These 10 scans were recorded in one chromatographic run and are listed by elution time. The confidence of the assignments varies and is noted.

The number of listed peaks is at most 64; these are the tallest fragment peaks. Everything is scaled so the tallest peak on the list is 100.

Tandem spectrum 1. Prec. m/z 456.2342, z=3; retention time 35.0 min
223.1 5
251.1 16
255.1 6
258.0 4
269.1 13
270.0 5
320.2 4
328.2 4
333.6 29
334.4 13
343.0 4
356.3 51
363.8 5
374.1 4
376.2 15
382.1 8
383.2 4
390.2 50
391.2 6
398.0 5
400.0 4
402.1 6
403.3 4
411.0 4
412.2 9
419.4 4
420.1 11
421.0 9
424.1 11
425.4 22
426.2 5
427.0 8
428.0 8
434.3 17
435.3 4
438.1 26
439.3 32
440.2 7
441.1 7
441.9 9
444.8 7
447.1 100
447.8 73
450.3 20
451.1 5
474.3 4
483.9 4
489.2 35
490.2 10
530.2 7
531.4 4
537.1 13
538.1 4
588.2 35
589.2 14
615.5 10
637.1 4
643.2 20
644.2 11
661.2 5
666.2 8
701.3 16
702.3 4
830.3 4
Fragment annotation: {"269.1": "b4^2", "333.6": "b5^2", "356.3": "y9^3", "382.1": "b3-18", "390.2": "b6^2", "400.0": "b3", "402.1": "y3", "439.3": "b7^2", "450.3": "prec-18^3", "489.2": "y4", "490.2": "y4 iso1", "537.1": "b4", "538.1": "b4 iso1", "588.2": "y5", "589.2": "y5 iso1", "615.5": "y10^2", "666.2": "b5", "701.3": "y6", "702.3": "y6 iso1", "830.3": "y7"}
Proposed sequence: HM[Dioxidation]VHELVSNLR
Probability: 85%
Intensity explained: 42%
Bonds covered: 8 of 10
Organism: Escherichia coli
Observed mass: 1365.681 Da

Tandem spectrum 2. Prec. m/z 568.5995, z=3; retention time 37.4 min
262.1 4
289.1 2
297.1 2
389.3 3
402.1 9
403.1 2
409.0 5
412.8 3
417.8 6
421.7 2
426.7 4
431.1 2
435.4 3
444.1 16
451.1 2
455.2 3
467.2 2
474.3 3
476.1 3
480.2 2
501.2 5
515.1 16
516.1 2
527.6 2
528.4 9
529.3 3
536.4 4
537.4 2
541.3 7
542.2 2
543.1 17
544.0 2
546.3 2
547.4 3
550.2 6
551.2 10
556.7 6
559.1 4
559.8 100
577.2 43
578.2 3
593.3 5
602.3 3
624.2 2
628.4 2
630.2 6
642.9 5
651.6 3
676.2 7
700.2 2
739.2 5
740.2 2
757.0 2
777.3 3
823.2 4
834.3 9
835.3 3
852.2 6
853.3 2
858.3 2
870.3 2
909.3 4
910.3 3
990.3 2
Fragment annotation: {"402.1": "y3", "403.1": "y3 iso1", "474.3": "y8^2", "630.2": "y5", "651.6": "b11^2", "739.2": "b6-18", "740.2": "b6-18 iso1", "777.3": "y6", "834.3": "y7", "835.3": "y7 iso1", "852.2": "b7-18", "870.3": "b7", "909.3": "b8-18"}
Proposed sequence: EM[Dioxidation]AHQQIGM[Oxidation]EVLNR
Probability: 75%
Observed mass: 1702.777 Da

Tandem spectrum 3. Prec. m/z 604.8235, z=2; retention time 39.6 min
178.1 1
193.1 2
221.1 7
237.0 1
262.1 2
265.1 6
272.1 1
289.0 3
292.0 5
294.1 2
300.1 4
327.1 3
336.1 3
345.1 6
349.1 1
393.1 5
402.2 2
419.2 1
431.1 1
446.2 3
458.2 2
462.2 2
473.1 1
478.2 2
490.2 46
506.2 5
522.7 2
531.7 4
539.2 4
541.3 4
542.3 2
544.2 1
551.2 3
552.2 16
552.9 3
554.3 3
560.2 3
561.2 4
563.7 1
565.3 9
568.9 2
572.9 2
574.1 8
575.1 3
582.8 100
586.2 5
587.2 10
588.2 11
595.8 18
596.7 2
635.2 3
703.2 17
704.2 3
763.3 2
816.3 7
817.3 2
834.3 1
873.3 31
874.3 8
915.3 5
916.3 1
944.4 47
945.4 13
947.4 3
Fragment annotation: {"262.1": "y2", "265.1": "b2", "336.1": "b3", "393.1": "b4", "446.2": "y4", "478.2": "a5", "506.2": "b5", "541.3": "y10^2", "574.1": "y5", "575.1": "y5 iso1", "595.8": "prec-18^2", "635.2": "b6", "703.2": "y6", "704.2": "y6 iso1", "763.3": "b7", "834.3": "b8", "873.3": "y8", "874.3": "y8 iso1", "944.4": "y9", "945.4": "y9 iso1", "947.4": "b9"}
Proposed sequence: [Delta:H(2)C(2)]-THAGIEQAISR
Probability: 80%
Observed mass: 1207.632 Da

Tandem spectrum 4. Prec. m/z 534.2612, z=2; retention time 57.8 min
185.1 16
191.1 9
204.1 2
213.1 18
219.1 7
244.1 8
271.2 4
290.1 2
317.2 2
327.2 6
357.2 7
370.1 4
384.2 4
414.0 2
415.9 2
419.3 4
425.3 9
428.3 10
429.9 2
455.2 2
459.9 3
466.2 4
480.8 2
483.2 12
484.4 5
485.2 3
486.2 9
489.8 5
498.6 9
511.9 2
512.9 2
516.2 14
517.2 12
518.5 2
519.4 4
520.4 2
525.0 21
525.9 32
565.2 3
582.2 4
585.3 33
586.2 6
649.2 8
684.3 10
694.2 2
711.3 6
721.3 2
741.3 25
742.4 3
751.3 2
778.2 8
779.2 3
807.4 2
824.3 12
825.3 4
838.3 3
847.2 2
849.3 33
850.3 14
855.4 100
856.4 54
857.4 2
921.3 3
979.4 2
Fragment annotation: {"191.1": "a2", "219.1": "b2", "290.1": "b3", "425.3": "y7^2", "498.6": "y8^2", "516.2": "b5-17", "525.0": "prec-18^2", "649.2": "y5", "778.2": "y6", "779.2": "y6 iso1", "849.3": "y7", "850.3": "y7 iso1", "921.3": "b8"}
Proposed sequence: AFAENW[Dioxidation]LGK
Probability: 80%
Observed mass: 1066.508 Da

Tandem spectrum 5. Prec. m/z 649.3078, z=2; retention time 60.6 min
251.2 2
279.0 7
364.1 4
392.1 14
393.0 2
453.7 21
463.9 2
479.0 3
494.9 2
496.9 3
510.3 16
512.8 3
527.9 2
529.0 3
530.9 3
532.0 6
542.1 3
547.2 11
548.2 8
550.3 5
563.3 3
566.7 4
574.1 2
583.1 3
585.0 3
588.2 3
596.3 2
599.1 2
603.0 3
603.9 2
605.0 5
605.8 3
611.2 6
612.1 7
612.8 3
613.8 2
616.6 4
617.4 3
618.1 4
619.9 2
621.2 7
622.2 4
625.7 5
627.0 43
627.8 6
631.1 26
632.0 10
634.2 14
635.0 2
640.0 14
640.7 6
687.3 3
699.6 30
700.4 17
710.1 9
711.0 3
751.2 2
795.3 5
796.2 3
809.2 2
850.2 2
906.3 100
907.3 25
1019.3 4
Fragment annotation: {"279.0": "b2", "364.1": "a3", "392.1": "b3", "393.0": "b3 iso1", "453.7": "y8^2", "510.3": "y9^2", "588.2": "b5", "611.2": "y5", "640.0": "prec-18^2", "687.3": "b6", "710.1": "y6", "711.0": "y6 iso1", "906.3": "y8", "907.3": "y8 iso1"}
Proposed sequence: YDIPVVM[Dioxidation]DSAR
Probability: 90%
Intensity explained: 43%
Bonds covered: 4 of 10
Organism: Escherichia coli
Observed mass: 1296.601 Da

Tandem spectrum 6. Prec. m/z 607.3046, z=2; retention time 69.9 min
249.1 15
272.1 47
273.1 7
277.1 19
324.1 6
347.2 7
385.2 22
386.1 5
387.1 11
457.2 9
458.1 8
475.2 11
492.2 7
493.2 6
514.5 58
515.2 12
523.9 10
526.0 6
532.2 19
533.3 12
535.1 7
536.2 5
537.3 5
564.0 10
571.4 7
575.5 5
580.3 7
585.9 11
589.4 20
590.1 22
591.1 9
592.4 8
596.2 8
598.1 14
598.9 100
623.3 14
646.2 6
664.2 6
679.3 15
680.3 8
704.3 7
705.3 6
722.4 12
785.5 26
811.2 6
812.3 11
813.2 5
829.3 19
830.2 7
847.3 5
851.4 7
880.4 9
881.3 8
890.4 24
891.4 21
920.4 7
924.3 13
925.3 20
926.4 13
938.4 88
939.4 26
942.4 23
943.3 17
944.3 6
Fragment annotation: {"272.1": "y2", "385.2": "y3", "386.1": "y3 iso1", "514.5": "y8^2", "515.2": "y4-17", "532.2": "y4", "535.1": "b5", "598.1": "prec-18^2", "664.2": "b6-18", "679.3": "y5", "680.3": "y5 iso1", "811.2": "b7-18", "812.3": "b7-17", "813.2": "b7-17 iso1", "829.3": "b7", "830.2": "b7 iso1", "880.4": "y7", "924.3": "b8-18", "925.3": "b8-17", "926.4": "b8-17 iso1", "942.4": "b8", "943.3": "b8 iso1"}
Proposed sequence: SVM[Oxidation]NSFFIPR
Probability: 99%
Intensity explained: 37%
Bonds covered: 6 of 9
Organism: Escherichia coli
Observed mass: 1212.595 Da

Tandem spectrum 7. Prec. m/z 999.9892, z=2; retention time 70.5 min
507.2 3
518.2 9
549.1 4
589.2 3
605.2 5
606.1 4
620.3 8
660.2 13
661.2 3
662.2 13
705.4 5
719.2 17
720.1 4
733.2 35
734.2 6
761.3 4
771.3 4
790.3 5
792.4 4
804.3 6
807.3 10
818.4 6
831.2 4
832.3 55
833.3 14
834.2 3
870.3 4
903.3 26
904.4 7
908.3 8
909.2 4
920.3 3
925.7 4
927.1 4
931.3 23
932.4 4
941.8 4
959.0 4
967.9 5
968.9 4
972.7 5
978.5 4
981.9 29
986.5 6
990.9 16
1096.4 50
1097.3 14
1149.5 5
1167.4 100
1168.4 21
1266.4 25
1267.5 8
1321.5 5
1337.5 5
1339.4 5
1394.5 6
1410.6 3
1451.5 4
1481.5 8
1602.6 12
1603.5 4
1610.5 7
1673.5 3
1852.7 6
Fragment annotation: {"518.2": "y4", "589.2": "y5", "605.2": "b6", "660.2": "y6", "661.2": "y6 iso1", "662.2": "b7", "705.4": "a8", "733.2": "b8", "734.2": "b8 iso1", "790.3": "y7-17", "804.3": "a9", "807.3": "y7", "832.3": "b9", "833.3": "b9 iso1", "903.3": "b10", "904.4": "b10 iso1", "908.3": "y8", "909.2": "y8 iso1", "986.5": "b11-18", "990.9": "prec-18^2", "1096.4": "y10", "1097.3": "y10 iso1", "1149.5": "y11-18", "1167.4": "y11", "1168.4": "y11 iso1", "1266.4": "y12", "1267.5": "y12 iso1", "1321.5": "b14-18", "1337.5": "y13", "1339.4": "b14", "1394.5": "y14", "1410.6": "b15", "1451.5": "y15", "1481.5": "b16", "1602.6": "y16", "1603.5": "y16 iso1", "1610.5": "b17", "1673.5": "y17", "1852.7": "b19"}
Proposed sequence: IIVAC[Trioxidation]GGAVATSTM[Oxidation]AAEEIK
Probability: 90%
Intensity explained: 77%
Bonds covered: 15 of 19
Organism: Escherichia coli
Observed mass: 1997.964 Da

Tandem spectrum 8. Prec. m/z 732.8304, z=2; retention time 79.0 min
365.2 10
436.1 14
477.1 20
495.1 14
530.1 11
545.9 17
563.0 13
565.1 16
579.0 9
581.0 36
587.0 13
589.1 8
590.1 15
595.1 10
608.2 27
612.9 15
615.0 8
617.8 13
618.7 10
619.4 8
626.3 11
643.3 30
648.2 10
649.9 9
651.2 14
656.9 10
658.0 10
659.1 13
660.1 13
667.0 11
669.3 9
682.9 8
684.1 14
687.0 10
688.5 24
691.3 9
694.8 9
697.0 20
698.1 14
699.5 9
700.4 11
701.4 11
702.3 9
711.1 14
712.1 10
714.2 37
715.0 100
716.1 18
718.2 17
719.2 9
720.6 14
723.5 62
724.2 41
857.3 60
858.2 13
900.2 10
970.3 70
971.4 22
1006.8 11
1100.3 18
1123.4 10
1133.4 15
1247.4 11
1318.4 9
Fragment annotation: {"436.1": "y4", "477.1": "b4-18", "495.1": "b4", "565.1": "y5", "590.1": "b5-18", "608.2": "b5", "617.8": "y10^2", "723.5": "prec-18^2", "857.3": "y7", "858.2": "y7 iso1", "900.2": "b7", "970.3": "y8", "971.4": "y8 iso1", "1100.3": "b9", "1133.4": "y9", "1247.4": "b10", "1318.4": "b11"}
Proposed sequence: N[Deamidated]DTYLEYEAFAK
Probability: 98%
Intensity explained: 36%
Bonds covered: 9 of 11
Organism: Escherichia coli
Observed mass: 1463.646 Da

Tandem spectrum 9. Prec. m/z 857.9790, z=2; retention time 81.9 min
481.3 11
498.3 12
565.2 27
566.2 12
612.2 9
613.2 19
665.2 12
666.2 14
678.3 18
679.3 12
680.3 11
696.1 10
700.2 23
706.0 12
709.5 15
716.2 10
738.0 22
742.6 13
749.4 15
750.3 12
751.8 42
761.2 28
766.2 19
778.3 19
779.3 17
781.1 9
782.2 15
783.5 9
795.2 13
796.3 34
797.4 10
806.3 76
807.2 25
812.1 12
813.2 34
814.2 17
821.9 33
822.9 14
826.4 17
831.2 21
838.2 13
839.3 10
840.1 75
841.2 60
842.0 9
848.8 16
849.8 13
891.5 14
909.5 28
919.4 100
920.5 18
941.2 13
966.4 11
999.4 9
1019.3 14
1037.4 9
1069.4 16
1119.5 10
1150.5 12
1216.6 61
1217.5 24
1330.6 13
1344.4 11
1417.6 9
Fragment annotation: {"481.3": "b5-18", "565.2": "y4", "566.2": "y4 iso1", "678.3": "y5", "709.5": "y13^2", "749.4": "y6", "778.3": "b8-18", "796.3": "b8", "797.4": "b8 iso1", "806.3": "y7", "807.2": "y7 iso1", "848.8": "prec-18^2", "891.5": "b9-18", "909.5": "b9", "919.4": "y8", "920.5": "y8 iso1", "966.4": "b10", "1037.4": "b11", "1119.5": "y10", "1150.5": "b12", "1216.6": "y11", "1217.5": "y11 iso1", "1330.6": "y12", "1417.6": "y13"}
Proposed sequence: ALISNPTVIGAIM[Dioxidation]VQR
Probability: 85%
Intensity explained: 45%
Bonds covered: 9 of 15
Organism: Escherichia coli
Observed mass: 1713.943 Da

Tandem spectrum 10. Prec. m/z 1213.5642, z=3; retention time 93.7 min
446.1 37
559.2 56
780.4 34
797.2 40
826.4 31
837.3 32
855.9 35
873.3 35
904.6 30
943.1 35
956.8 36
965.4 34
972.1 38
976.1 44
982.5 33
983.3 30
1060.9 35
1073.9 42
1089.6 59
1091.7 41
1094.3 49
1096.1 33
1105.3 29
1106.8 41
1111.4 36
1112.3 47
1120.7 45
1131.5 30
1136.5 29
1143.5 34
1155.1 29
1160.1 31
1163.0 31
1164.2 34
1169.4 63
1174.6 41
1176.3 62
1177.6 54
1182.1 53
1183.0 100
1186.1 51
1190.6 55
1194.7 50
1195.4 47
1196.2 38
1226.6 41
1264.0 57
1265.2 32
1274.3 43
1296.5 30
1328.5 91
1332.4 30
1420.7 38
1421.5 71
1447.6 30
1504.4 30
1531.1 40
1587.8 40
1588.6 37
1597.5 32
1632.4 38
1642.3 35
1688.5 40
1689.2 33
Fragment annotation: {"446.1": "y4", "559.2": "y5", "797.2": "b8", "873.3": "y8", "965.4": "b18^2 or b10-17", "972.1": "y19^2", "982.5": "b10", "1089.6": "y10", "1111.4": "b11", "1182.1": "y23^2", "1190.6": "y11", "1264.0": "y24^2", "1274.3": "b25^2 or b12", "1328.5": "y25^2", "1420.7": "y27^2", "1447.6": "y14", "1504.4": "y15", "1688.5": "b33^2"}
Proposed sequence: AANVAQEINAEYGESM[Oxidation]AYGFGADATSEQSVLALSR with an M+2 precursor
Probability: 50%
Also possible: AAN[Deamidated]VAQEINAEYGESM[Oxidation]AYGFGADATSEQSVLALSR with an M+1 precursor [25%]; AANVAQEIN[Deamidated]AEYGESM[Oxidation]AYGFGADATSEQSVLALSR with an M+1 precursor [10%]; AANVAQ[Deamidated]EINAEYGESM[Oxidation]AYGFGADATSEQSVLALSR with an M+1 precursor [5%]
Organism: Escherichia coli
Observed mass: 3637.671 Da (M+2 peak)

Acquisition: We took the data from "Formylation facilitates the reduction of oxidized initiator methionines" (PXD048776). Sample species: Escherichia coli. Proteolysis: trypsin. Fragmentation mode: CID. Fragment tolerance: 0.5 m/z.